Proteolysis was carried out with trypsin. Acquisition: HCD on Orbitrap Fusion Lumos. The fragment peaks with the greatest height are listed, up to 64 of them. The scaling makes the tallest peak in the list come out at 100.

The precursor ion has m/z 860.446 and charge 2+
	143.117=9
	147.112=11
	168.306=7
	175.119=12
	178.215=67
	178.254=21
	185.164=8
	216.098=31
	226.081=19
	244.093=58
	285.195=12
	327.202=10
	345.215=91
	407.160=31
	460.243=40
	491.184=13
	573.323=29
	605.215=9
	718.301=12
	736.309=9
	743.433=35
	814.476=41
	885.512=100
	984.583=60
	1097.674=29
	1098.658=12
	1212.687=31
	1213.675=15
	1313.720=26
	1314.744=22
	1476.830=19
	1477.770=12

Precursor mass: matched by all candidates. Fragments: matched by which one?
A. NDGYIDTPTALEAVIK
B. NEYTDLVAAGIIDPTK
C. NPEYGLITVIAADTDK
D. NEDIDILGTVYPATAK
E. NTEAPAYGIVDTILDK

NEYTDLVAAGIIDPTK, option B.

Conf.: very strong, 99%
Peak assignments: y9+ at 885.512 | y3+ at 345.215 | y10+ at 984.583 | b2+ at 244.093 | y8+ at 814.476 | y4+ at 460.243 | y7+ at 743.433 | b3+ at 407.160 | a2+ at 216.098 | y12+ at 1212.687 | y5+ at 573.323 | y11+ at 1097.674 | y13+ at 1313.720 | b2-H2O+ at 226.081 | b4-NH3+ at 491.184 | b6-H2O+ at 718.301 | y1+ at 147.112 | y3-H2O+ at 327.202 | b6+ at 736.309 | b5-H2O+ at 605.215